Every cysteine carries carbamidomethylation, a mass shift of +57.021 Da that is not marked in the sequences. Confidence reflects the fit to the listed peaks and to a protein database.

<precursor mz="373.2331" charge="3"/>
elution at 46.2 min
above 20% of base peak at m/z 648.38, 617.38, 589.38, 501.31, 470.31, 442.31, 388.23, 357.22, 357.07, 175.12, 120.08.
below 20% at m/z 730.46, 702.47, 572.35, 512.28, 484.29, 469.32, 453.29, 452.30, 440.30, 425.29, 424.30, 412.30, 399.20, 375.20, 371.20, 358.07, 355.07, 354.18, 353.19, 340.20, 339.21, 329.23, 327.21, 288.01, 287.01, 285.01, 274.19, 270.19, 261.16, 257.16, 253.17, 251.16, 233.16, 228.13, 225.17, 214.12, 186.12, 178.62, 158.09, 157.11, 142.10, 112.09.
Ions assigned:
y1 +R: 175.12
y2 +V: 274.19
y3 +N: 388.23
y4 +L: 501.31
y4²⁺: 251.16
y5 +F: 648.38
b2 +RL: 270.19
b3 +S: 357.22
b4 +L: 470.31
b5 +F: 617.38
b6 +L: 730.46
y1-H2O: 157.11
y1-NH3: 158.09
y2-NH3: 257.16
y3-NH3: 371.20
y4-NH3: 484.29
b2-NH3: 253.17
b3-H2O: 339.21
b3-NH3: 340.20
b4-H2O: 452.30
b4-NH3: 453.29
a3: 329.23
a4: 442.31
a5: 589.38
a6: 702.47
int NV-CO: 186.12
int NV: 214.12
int LN: 228.13
int LF-CO: 233.16
int LF: 261.16
int FLN: 375.20
imm(R-NH3): 112.09
imm(F): 120.08
Best match: RLSLFLNVR
Probability: 0.99
Modifications: none
Precursor error: +0.6 ppm
Matched intensity: 86%
Cleavages seen: 7 of 8

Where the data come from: Sample source (organism): Homo sapiens. Digestion of the proteins employed trypsin. Peptide fragmentation: HCD.